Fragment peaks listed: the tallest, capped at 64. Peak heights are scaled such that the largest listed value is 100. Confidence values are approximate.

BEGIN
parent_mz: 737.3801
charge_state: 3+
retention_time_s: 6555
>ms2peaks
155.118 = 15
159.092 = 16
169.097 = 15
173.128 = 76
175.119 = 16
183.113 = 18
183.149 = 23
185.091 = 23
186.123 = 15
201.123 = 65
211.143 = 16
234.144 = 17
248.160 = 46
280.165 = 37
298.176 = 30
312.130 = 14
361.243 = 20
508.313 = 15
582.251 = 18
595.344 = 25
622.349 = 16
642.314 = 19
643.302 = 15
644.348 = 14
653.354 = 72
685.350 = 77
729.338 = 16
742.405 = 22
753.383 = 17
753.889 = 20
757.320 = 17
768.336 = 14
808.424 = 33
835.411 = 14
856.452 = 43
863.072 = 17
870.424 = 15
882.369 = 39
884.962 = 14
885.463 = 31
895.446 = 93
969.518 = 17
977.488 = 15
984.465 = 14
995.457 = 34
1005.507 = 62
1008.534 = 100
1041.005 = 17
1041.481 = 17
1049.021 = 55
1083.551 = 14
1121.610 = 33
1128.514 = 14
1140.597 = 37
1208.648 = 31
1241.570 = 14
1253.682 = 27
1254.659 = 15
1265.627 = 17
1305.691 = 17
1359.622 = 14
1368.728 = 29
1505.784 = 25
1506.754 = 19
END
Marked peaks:
  173.128 a2
  183.113 b2-18
  201.123 b2
  248.160 y2
  298.176 y5(2+)
  361.243 y3
  508.313 y4
  595.344 y5
  742.405 y6
  753.383 y13(2+)
  753.889 y13(2+)+i
  856.452 y7
  1005.507 y19(2+)
  1049.021 y20(2+)
  1140.597 y10
  1241.570 b13
  1253.682 y11
  1368.728 y12
  1505.784 y13
Assignment: LSGGGAVYHDLGNLNFSFITK (almost certain, 99%)
Modifications: none | Calculated monoisotopic mass: 2209.1168 Da | Share of listed intensity explained: 36% | Cleavages seen: 13 of 20 | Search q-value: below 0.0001 | From protein: lipoate--protein ligase (BATR1942_02735, A0ABM5LUJ0) | Organism: Bacillus atrophaeus | Residues whose order the peaks leave open: G3-Y8, G12-N13, T20-K21

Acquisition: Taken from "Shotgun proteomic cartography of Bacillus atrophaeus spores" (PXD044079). The sample was sourced from Bacillus atrophaeus ATCC 9372. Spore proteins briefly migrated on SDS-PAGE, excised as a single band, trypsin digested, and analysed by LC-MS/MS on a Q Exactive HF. Sample conditions: strain: ATCC 9372; material: spores; extract: SDS-PAGE single band, trypsin digest. The protein sample was treated with trypsin for digestion. Instrument for these spectra: Q Exactive HF.